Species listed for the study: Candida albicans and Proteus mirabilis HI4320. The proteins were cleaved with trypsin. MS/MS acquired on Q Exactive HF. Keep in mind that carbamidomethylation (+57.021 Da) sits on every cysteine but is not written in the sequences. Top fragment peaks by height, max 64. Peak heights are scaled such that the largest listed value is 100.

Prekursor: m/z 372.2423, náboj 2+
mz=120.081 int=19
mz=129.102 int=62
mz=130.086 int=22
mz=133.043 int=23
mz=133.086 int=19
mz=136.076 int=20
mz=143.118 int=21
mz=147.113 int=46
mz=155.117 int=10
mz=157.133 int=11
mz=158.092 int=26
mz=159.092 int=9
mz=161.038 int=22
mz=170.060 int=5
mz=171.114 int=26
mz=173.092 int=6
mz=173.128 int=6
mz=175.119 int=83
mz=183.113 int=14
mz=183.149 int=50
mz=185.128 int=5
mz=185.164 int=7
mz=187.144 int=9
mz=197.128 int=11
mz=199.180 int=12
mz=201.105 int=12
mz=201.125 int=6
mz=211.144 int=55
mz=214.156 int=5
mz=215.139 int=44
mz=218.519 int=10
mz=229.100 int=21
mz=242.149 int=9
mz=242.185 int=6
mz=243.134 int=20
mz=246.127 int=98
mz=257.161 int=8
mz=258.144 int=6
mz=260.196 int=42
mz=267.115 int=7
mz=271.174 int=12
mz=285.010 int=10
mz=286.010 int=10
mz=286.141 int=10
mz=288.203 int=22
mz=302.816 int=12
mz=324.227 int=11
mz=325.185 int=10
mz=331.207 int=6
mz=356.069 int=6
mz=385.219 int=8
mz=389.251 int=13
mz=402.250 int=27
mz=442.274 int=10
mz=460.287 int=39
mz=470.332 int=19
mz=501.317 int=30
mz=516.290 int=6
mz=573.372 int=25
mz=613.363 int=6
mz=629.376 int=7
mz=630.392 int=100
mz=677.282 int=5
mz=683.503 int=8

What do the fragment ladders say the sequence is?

Precursor record: m/z 372.2423 | charge 2+ | neutral mass 742.470 Da.

y series, read from the C-terminus, starting from water plus a proton (19.018):
y1 175.119: +156.101 = R
y2 288.203: +113.084 = L/I
y3 389.251: +101.048 = T
y4 460.287: +71.036 = A
y5 573.372: +113.085 = L/I
y6 630.392: +57.020 = G
From the final y ion to the full peptide (MH+): 113.09 = L/I

Match: IGLATLR, calculated mass 742.470 Da. The ladders do not distinguish L from I.

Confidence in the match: 0.99
Peaks accounted for: 143.118 a2, 158.092 y1-NH3, 171.114 b2, 175.119 y1, 242.149 GLA internal, 271.174 y2-NH3, 288.203 y2, 389.251 y3, 442.274 y4-H2O, 460.287 y4, 573.372 y5, 613.363 y6-NH3, 630.392 y6